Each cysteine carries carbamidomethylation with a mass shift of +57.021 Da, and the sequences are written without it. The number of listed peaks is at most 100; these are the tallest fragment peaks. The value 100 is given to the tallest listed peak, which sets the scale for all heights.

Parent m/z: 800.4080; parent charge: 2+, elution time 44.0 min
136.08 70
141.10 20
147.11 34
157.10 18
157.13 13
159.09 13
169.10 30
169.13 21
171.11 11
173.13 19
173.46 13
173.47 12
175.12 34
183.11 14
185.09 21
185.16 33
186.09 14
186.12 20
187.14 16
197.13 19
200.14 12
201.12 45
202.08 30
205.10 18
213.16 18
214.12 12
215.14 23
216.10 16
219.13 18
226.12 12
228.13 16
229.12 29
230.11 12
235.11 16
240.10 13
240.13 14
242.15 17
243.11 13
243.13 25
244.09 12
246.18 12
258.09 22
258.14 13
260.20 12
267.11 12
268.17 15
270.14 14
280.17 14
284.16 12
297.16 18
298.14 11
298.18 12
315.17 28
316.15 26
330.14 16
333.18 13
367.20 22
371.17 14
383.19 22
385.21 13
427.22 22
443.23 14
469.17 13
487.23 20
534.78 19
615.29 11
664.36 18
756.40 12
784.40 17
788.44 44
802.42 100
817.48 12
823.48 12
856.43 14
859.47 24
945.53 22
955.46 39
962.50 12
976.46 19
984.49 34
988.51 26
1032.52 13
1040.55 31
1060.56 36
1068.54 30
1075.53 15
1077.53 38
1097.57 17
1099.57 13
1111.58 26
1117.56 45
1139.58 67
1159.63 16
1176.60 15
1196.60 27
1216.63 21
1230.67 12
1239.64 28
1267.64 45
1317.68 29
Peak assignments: [(219.13, "y2 +SL"), (333.18, "y3 +N"), (216.10, "b2 +TN"), (487.23, "b4 +DR"), (784.40, "b7 +PSI"), (955.46, "b9 +GN"), (1068.54, "b10 +L"), (534.78, "b10++"), (1139.58, "b11 +A"), (1196.60, "b12 +G"), (1267.64, "b13 +A"), (201.12, "y2-H2O"), (315.17, "y3-H2O"), (316.15, "y3-NH3"), (443.23, "y5-H2O"), (756.40, "a7"), (1040.55, "a10"), (1111.58, "a11"), (1239.64, "a13")]
Hits:
1. TNDRPSIGNLAGANSL (secure)
Elemental formula: C65H110N22O25
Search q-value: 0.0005
Measured neutral mass: 1598.801 Da
Termini: one end was not made by the enzyme

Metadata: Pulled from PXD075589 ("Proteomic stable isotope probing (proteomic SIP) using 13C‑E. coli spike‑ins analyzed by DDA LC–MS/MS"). The digest was prepared with trypsin. Note that the data were acquired on Orbitrap Fusion with HCD fragmentation.